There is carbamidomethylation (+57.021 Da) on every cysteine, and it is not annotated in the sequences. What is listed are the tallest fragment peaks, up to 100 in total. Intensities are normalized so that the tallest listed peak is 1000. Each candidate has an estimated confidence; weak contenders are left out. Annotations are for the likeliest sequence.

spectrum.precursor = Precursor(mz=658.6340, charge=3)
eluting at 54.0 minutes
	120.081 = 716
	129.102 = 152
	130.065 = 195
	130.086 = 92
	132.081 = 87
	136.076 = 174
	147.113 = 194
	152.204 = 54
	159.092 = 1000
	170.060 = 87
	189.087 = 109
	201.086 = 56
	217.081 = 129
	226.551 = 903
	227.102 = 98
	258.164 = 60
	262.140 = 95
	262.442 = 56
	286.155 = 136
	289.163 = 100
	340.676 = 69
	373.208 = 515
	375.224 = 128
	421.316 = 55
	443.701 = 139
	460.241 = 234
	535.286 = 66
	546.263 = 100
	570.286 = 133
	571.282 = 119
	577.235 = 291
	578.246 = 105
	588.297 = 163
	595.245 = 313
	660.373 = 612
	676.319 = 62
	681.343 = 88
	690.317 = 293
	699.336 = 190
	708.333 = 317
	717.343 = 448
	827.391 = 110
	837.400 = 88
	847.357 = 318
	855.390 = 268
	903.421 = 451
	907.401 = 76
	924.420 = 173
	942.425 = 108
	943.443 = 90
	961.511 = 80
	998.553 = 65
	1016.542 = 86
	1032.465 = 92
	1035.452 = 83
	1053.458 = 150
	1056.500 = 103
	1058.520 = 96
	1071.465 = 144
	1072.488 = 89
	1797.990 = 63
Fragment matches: 159.092 = imm. W; 120.081 = imm. F; 373.208 = y3; 903.421 = y7; 717.343 = y6; 708.333 = b6; 595.245 = b5; 690.317 = y11^2+; 577.235 = b5-H2O; 855.390 = b7; 460.241 = y4; 147.113 = y1; 699.336 = y6-H2O; 924.420 = b8-H2O; 588.297 = y5; 129.102 = y1-H2O; 1053.458 = b9-H2O; 1071.465 = b9; 443.701 = y7-NH3^2+; 570.286 = y5-H2O; 217.081 = internal SE; 571.282 = y5-NH3; 189.087 = internal SE-CO; 942.425 = b8; 227.102 = internal PE; 1032.465 = y8; 130.086 = y1-NH3; 837.400 = b7-H2O; 201.086 = b2
Best hit: EAQHELFSEWEQSPEK
Confidence in the match: 0.99
Backbone bonds with an ion: 11 of 15; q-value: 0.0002

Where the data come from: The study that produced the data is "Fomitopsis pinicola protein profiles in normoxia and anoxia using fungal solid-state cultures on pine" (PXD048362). The sample is from Fomitopsis pinicola. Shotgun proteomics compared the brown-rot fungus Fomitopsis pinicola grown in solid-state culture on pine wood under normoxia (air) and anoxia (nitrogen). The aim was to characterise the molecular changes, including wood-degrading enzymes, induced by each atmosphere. The proteins underwent trypsin digestion. Note that the instrument was Orbitrap Exploris 480.